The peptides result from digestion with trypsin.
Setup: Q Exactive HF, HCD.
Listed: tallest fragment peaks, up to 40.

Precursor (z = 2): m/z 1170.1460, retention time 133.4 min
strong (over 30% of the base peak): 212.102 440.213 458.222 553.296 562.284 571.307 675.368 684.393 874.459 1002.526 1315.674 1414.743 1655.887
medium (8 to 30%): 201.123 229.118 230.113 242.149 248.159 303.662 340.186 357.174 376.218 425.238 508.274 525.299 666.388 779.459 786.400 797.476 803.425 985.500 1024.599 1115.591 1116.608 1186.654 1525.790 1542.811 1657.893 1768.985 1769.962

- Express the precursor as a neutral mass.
  Result 2338.277 Da; calc: (m/z − 1.00728) × 2.

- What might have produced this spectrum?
  DIQTLILQVEALQAQLGEQTK - almost certain

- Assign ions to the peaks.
  248.16 (y2); 376.22 (y3); 562.28 (y5); 675.37 (y6); 803.43 (y7); 874.46 (y8); 1002.53 (y9); 1115.59 (y10); 1186.65 (y11); 1315.67 (y12); 1414.74 (y13); 1542.81 (y14); 1655.89 (y15); 1768.99 (y16); 229.12 (b2); 357.17 (b3); 458.22 (b4); 571.31 (b5); 684.39 (b6); 797.48 (b7); 1024.60 (b9); 786.40 (y7-NH3); 985.50 (y9-NH3); 1525.79 (y14-NH3); 440.21 (b4-H2O); 553.30 (b5-H2O); 666.39 (b6-H2O); 779.46 (b7-H2O); 201.12 (a2); 212.10 (int(QT-H2O)); 230.11 (int(QT)); 242.15 (int(IQ))

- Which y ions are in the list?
  y2, y3, y5, y6, y7, y8, y9, y10, y11, y12, y13, y14, y15 and y16.

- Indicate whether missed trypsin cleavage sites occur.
  Count: 0.